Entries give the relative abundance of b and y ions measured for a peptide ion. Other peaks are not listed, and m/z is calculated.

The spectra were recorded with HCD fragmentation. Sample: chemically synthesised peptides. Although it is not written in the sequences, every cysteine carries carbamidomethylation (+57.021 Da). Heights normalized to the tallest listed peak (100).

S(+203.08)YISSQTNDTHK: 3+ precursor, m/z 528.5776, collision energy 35
147.1128	10	y1+
284.1717	23	y2+
385.2194	25	y3+
465.7174	10	y8++
500.2463	16	y4+
509.2334	16	y9++
565.7755	9	y10++
614.2892	14	y5+
715.3369	46	y6+
843.3955	20	y7+
930.4276	46	y8+
1017.4596	100	y9+
1130.5437	35	y10+

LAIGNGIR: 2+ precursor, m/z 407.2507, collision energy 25
175.1190	4	y1+
185.1284	44	b2+
288.2030	2	y2+
298.2125	3	b3+
315.1901	21	y6++
345.2245	4	y3+
350.7086	2	y7++
459.2674	11	y4+
516.2889	81	y5+
629.3729	100	y6+
700.4100	38	y7+

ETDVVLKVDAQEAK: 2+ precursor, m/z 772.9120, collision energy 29
147.1128	33	y1+
218.1499	41	y2+
231.0975	9	b2+
346.1245	42	b3+
347.1925	11	y3+
445.1929	60	b4+
544.2613	34	b5+
546.2882	26	y5+
600.3533	33	y11++
657.3454	10	b6+
657.8668	25	y12++
661.3151	28	y6+
708.3907	27	y13++
760.3835	60	y7+
888.4785	93	y8+
999.5357	8	b9+
1001.5626	100	y9+
1100.6310	57	y10+
1314.7263	11	y12+

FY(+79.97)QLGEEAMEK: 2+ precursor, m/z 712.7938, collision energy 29
147.1128	8	y1+
276.1554	10	y2+
391.1053	67	b2+
407.1959	12	y3+
478.2330	15	y4+
519.1639	75	b3+
607.2756	14	y5+
632.2480	12	b4+
639.2596	1	y10++
689.2695	3	b5+
736.3182	9	y6+
793.3397	100	y7+
818.3121	3	b6+
906.4237	53	y8+
947.3546	2	b7+
1034.4823	35	y9+
1149.4323	1	b9+
1277.5120	15	y10+

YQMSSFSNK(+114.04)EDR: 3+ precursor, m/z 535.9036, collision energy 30
175.1190	27	y1+
290.1459	32	y2+
292.1292	100	b2+
331.1668	10	y4++
388.1883	10	y5++
419.1885	69	y3+
431.7043	18	y6++
505.2385	25	y7++
510.2017	2	b4+
548.7545	34	y8++
592.2706	49	y9++
597.2337	3	b5+
657.7908	51	y10++
658.7824	14	b10++
661.3264	43	y4+
721.8201	5	y11++
775.3693	41	y5+
862.4013	86	y6+
1009.4697	24	y7+
1096.5018	25	y8+
1183.5338	22	y9+

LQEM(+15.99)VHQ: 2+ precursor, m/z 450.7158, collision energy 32
147.0764	27	y1+
242.1499	44	b2+
284.1353	86	y2+
383.2037	25	y3+
530.2391	27	y4+
659.2817	100	y5+
787.3403	22	y6+

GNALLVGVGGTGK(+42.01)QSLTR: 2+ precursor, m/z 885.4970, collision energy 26
172.0717	1	b2+
175.1190	2	y1+
243.1088	17	b3+
276.1666	3	y2+
356.1928	18	b4+
469.2769	16	b5+
476.2827	5	y4+
568.3453	11	b6+
601.8280	2	y12++
604.3413	6	y5+
625.3668	7	b7+
651.3622	6	y13++
707.9042	4	y14++
724.4352	11	b8+
764.4463	3	y15++
774.4468	2	y6+
781.4567	2	b9+
831.4683	10	y7+
932.5160	6	y8+
939.5258	1	b11+
989.5374	23	y9+
1046.5588	88	y10+
1145.6273	19	y11+
1202.6488	100	y12+
1301.7172	41	y13+
1414.8013	14	y14+

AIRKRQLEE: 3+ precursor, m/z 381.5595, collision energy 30
148.0604	47	y1+
185.1284	3	b2+
313.2165	11	b5++
377.2458	29	b6++
433.7878	32	b7++
479.7751	8	y7++
498.3091	100	b8++
536.3171	11	y8++

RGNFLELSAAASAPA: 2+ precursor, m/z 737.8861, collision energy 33
187.1077	100	y2+
258.1448	8	y3+
415.7296	8	b7++
459.2456	8	b8++
494.7642	6	b9++
530.2827	9	b10++
588.3253	4	b5+
609.3173	2	b12++
693.3622	2	b14++
717.3679	13	b6+
830.4519	8	b7+
917.4839	6	b8+
988.5211	14	b9+
1059.5582	9	b10+
1130.5953	5	b11+
1217.6273	10	b12+
1288.6644	36	b13+

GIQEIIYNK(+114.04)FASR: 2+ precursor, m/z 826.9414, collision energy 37
171.1128	16	b2+
175.1190	18	y1+
262.1510	8	y2+
299.1714	33	b3+
333.1881	8	y3+
428.2140	32	b4+
480.2565	16	y4+
541.2980	8	b5+
722.3944	16	y5+
836.4373	35	y6+
999.5007	100	y7+
1112.5847	100	y8+
1225.6688	40	y9+
1354.7114	40	y10+